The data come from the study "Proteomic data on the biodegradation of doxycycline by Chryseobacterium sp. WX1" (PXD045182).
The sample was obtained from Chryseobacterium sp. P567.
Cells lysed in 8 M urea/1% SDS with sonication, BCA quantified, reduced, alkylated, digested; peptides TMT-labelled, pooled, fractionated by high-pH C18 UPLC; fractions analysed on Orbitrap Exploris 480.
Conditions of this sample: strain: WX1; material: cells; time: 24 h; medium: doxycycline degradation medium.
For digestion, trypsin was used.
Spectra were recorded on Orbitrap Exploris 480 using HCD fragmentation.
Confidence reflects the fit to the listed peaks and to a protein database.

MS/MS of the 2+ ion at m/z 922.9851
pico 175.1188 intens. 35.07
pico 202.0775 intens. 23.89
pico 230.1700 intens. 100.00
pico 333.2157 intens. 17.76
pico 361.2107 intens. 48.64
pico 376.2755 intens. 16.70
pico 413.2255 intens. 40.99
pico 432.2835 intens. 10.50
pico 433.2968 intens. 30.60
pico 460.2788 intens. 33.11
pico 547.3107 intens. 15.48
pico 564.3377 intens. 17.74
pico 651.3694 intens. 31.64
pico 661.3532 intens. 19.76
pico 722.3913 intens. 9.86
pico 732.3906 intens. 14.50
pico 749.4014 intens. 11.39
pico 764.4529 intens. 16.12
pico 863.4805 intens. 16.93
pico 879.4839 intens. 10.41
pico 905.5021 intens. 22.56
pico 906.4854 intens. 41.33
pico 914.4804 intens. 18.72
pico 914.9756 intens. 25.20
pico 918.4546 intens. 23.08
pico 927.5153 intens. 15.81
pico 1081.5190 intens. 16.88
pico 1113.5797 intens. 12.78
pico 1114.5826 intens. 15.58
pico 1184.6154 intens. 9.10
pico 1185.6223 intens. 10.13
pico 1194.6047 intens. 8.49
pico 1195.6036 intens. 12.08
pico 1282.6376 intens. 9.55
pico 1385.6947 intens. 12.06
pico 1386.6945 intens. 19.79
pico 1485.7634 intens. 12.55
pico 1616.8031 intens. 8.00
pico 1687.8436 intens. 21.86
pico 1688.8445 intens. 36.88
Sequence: (+229.16)-MVSNAGEYLSMGK(+229.16) 99%
Mods: a TMT 6/10/11-plex tag on the N-terminus and a TMT 6/10/11-plex tag on K13 | Elemental formula: C74[13C]8H135N17[15N]2O24S2 | Precursor error: -1.2 ppm | Matched intensity: 66% | Backbone bonds with an ion: 11 of 12 | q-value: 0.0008 | Protein: Translocation/assembly module TamB (EU348_15215, A0A411DQ54) | Location: 1350-1362
Explained peaks: {"y1": 376.2755, "y2": 433.2968, "y3": 564.3377, "y4": 651.3694, "y5": 764.4529, "y6": 927.5153, "y8": 1113.5797, "y9": 1184.6154, "y11": 1385.6947, "b1": 361.2107, "b2": 460.2788, "b3": 547.3107, "b4": 661.3532, "b5": 732.3906, "b7": 918.4546, "b8": 1081.5190, "b9": 1194.6047, "a1": 333.2157, "a2": 432.2835, "precursor-NH3++": 914.4804, "whole tag": 230.1700, "precursor-NH3++ M+1": 914.9756, "y8 M+1": 1114.5826, "y9 M+1": 1185.6223, "b9 M+1": 1195.6036, "y11 M+1": 1386.6945}